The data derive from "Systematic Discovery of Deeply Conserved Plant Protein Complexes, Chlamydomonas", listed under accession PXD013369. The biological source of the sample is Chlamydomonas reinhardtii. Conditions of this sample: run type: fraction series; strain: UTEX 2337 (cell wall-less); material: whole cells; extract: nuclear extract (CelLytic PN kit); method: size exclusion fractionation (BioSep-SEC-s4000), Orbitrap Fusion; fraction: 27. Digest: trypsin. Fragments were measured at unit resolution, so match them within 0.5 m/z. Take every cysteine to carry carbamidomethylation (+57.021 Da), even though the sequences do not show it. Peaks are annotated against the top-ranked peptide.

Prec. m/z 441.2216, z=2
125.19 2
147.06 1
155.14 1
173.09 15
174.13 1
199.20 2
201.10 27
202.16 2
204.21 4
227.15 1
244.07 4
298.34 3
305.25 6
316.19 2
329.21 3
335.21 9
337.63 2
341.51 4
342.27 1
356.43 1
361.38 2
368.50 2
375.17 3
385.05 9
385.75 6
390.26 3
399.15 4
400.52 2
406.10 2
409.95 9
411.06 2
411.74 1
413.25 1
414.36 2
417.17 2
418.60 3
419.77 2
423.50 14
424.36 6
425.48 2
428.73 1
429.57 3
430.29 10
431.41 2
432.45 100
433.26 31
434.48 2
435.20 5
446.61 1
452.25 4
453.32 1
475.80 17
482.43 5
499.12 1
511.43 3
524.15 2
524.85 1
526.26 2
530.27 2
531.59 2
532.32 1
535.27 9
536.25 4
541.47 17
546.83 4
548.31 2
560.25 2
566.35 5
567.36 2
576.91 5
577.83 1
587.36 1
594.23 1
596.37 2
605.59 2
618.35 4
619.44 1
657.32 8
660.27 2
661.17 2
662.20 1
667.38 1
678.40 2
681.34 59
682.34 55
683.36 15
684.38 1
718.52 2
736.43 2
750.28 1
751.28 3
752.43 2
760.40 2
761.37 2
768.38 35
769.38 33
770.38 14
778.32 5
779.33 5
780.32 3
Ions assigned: 173.09 a2, 201.10 b2, 204.21 y2, 305.25 y3, 385.05 y7++, 430.29 b4, 431.41 b4 13C, 432.45 prec-H2O++, 452.25 y4, 453.32 y4 13C, 566.35 y5, 567.36 y5 13C, 681.34 y6, 768.38 y7
Best match: LSDNFTGK 99%
Chemical formula: C38H60N10O14
Precursor error: -0.5 ppm
Matched intensity: 41%
Bond coverage: 6 of 7
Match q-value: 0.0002
Protein's organism: Chlamydomonas reinhardtii
Precursor neutral mass: 880.429 Da
Order not shown by the fragments: G7-K8